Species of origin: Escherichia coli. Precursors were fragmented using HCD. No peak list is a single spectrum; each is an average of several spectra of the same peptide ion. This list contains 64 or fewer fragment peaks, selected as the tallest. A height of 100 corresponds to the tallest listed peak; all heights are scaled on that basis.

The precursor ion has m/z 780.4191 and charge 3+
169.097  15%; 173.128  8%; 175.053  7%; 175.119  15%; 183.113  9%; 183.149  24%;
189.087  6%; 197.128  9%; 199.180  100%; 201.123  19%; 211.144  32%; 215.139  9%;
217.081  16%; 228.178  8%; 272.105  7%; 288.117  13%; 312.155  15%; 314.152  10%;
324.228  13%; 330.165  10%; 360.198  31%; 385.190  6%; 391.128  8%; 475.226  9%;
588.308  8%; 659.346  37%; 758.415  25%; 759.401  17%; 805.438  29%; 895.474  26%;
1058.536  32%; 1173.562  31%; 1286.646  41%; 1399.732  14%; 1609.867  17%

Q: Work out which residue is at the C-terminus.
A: Residue: arginine (R).

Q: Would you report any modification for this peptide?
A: No, there is none to report.

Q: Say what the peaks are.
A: 173.13 = internal LS-CO, 175.05 = internal AC, 175.12 = y1, 183.11 = internal LS-H2O, 183.15 = internal PL-CO, 189.09 = internal SE-CO, 199.18 = a2, 201.12 = internal LS, 211.14 = internal PL, 217.08 = internal SE, 272.11 = internal ACP, 288.12 = internal SEA, 312.16 = internal LSE-H2O, 314.15 = internal CPL, 324.23 = internal PLI, 330.17 = internal LSE, 360.20 = y3, 385.19 = internal ACPL, 391.13 = internal SEAC, 475.23 = y4, 588.31 = y5, 659.35 = y6, 758.42 = y7, 805.44 = y14^2+, 895.47 = y8, 1058.54 = y9, 1173.56 = y10, 1286.65 = y11, 1399.73 = y12, 1609.87 = y14

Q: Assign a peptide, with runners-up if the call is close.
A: LLLSEACPLILDYHVALDNAR
Confidence: 99%

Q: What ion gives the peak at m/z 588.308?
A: The ion y5 gives the peak at m/z 588.308; it corresponds to the last 5 residues (LDNAR), charge 1+.

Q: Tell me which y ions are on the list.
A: y1, y3, y4, y5, y6, y7, y8, y9, y10, y11, y12 and y14.